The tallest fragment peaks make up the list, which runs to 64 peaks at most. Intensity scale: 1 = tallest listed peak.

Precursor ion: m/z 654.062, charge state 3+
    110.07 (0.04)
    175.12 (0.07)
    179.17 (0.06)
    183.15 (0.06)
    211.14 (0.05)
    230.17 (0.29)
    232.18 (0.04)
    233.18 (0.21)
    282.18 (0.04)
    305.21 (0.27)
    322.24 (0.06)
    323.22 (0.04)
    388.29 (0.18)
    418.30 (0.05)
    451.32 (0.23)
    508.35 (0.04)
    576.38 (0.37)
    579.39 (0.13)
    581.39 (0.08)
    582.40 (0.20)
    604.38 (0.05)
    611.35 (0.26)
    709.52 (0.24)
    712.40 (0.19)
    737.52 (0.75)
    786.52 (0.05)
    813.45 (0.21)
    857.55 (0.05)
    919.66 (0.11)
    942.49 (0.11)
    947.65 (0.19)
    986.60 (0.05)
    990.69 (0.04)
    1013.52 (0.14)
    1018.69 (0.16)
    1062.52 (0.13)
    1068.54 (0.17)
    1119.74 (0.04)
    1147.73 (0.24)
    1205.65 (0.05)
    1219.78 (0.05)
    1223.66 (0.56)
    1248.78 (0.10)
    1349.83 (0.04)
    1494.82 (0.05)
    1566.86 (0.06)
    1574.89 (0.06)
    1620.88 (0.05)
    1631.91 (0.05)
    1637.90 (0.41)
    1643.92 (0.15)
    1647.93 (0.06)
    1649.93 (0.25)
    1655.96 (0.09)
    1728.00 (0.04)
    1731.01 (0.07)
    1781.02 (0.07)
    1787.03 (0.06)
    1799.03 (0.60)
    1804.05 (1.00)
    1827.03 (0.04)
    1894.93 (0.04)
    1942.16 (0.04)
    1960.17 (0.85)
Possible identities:
* [TMTpro]-K[TMTpro]PLAETTC[Carbamidomethyl]K[TMTpro]	99%
Mods: a TMTpro tag on the N-terminus, a TMTpro tag on K1, carbamidomethylation on C8 and a TMTpro tag on K9
Calculated mass: 1959.1645 Da
Backbone bonds with an ion: 7 of 8
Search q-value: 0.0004
Protein match: Complement factor B-like (LOC103052347, A0A9F2REA6)
Location: 190-198
Species: Python bivittatus
Fragment assignments:
    110.07 (0.04) (?)
    175.12 (0.07) (?)
    179.17 (0.06) (?)
    183.15 (0.06) (?)
    211.14 (0.05) (?)
    230.17 (0.29) (?)
    232.18 (0.04) (?)
    233.18 (0.21) (?)
    282.18 (0.04) (internal-PLA)
    305.21 (0.27) (whole tag)
    322.24 (0.06) (?)
    323.22 (0.04) (?)
    388.29 (0.18) (?)
    418.30 (0.05) (?)
    451.32 (0.23) (y1)
    508.35 (0.04) (?)
    576.38 (0.37) (?)
    579.39 (0.13) (?)
    581.39 (0.08) (?)
    582.40 (0.20) (?)
    604.38 (0.05) (?)
    611.35 (0.26) (y2)
    709.52 (0.24) (a1)
    712.40 (0.19) (y3)
    737.52 (0.75) (b1)
    786.52 (0.05) (?)
    813.45 (0.21) (y4)
    857.55 (0.05) (?)
    919.66 (0.11) (a3)
    942.49 (0.11) (y5)
    947.65 (0.19) (b3)
    986.60 (0.05) (?)
    990.69 (0.04) (a4)
    1013.52 (0.14) (y6)
    1018.69 (0.16) (b4)
    1062.52 (0.13) (?)
    1068.54 (0.17) (?)
    1119.74 (0.04) (a5)
    1147.73 (0.24) (b5)
    1205.65 (0.05) (y8-H2O)
    1219.78 (0.05) (?)
    1223.66 (0.56) (y8)
    1248.78 (0.10) (b6)
    1349.83 (0.04) (b7)
    1494.82 (0.05) (?)
    1566.86 (0.06) (?)
    1574.89 (0.06) (?)
    1620.88 (0.05) (?)
    1631.91 (0.05) (?)
    1637.90 (0.41) (?)
    1643.92 (0.15) (?)
    1647.93 (0.06) (?)
    1649.93 (0.25) (?)
    1655.96 (0.09) (?)
    1728.00 (0.04) (?)
    1731.01 (0.07) (?)
    1781.02 (0.07) (?)
    1787.03 (0.06) (?)
    1799.03 (0.60) (?)
    1804.05 (1.00) (?)
    1827.03 (0.04) (?)
    1894.93 (0.04) (?)
    1942.16 (0.04) (?)
    1960.17 (0.85) (precursor)

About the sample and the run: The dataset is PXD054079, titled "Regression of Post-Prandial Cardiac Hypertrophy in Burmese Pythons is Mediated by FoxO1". The sample material stems from Python bivittatus. Experimental condition: material: heart ventricle tissue; mixed: pooled feeding timepoints (TMT multiplex). Peptides were produced with trypsin as the protease. The experiment used Q Exactive HF-X as its mass spectrometer. Multiply charged fragments may be listed at their singly charged m/z, since the data were charge-deconvoluted.